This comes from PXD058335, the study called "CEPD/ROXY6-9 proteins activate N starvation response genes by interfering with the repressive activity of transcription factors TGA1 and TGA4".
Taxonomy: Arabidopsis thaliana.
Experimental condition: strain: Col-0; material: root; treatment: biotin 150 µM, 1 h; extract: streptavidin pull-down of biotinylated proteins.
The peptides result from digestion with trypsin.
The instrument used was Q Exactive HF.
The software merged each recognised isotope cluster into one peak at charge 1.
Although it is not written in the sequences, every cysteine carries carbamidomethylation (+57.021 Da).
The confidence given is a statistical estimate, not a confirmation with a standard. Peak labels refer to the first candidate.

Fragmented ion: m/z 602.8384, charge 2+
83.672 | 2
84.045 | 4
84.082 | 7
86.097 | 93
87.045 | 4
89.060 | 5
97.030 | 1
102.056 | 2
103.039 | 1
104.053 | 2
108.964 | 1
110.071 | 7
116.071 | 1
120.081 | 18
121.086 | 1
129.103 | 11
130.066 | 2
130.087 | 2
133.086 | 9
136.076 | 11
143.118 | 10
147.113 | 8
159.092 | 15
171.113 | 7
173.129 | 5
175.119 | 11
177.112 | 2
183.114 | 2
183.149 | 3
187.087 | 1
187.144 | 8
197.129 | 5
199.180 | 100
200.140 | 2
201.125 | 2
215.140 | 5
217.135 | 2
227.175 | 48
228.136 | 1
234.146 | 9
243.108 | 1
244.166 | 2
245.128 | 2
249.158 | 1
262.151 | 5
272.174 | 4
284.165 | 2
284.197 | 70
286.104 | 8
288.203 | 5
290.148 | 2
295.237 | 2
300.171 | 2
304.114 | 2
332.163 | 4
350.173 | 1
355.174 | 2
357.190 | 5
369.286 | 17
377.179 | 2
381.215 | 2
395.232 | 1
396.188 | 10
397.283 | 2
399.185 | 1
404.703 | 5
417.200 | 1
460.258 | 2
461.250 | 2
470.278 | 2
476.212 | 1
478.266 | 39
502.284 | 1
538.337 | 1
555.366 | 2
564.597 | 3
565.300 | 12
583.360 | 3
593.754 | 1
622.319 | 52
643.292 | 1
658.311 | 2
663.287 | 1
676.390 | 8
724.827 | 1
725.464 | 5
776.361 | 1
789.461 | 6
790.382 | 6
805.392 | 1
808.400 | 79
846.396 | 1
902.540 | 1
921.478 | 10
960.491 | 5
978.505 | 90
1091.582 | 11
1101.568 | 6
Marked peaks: 147.11 -> y1 +K; 234.15 -> y2 +S; 381.22 -> y3 +F; 478.27 -> y4 +P; 565.30 -> y5 +S; 622.32 -> y6 +G; 808.40 -> y7 +W; 404.70 -> y7++; 921.48 -> y8 +L; 461.25 -> y8++; 978.51 -> y9 +G; 1091.58 -> y10 +L; 227.18 -> b2 +LL; 284.20 -> b3 +G; 397.28 -> b4 +L; 583.36 -> b5 +W; 129.10 -> y1-H2O; 130.09 -> y1-NH3; 460.26 -> y4-H2O; 790.38 -> y7-H2O; 396.19 -> y7-NH3++; 960.49 -> y9-H2O; 199.18 -> a2; 369.29 -> a4; 555.37 -> a5; 143.12 -> int. LG-CO; 171.11 -> int. LG; 217.14 -> int. PF-CO; 245.13 -> int. PF; 272.17 -> int. LW-CO; 300.17 -> int. LW; 332.16 -> int. SPF; 357.19 -> int. GLW; 470.28 -> int. LGLW; 84.08 -> imm(K-NH3); 86.10 -> imm(L/I); 120.08 -> imm(F); 159.09 -> imm(W); 121.09 -> imm(F) isotope
Interpretation: LLGLWGSPFSK (0.99)
Modifications: none | Elemental formula: C59H89N13O14 | Precursor mass error: -2.4 ppm | Bond coverage: 10 of 10 | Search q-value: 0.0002 | Residues whose order the peaks leave open: none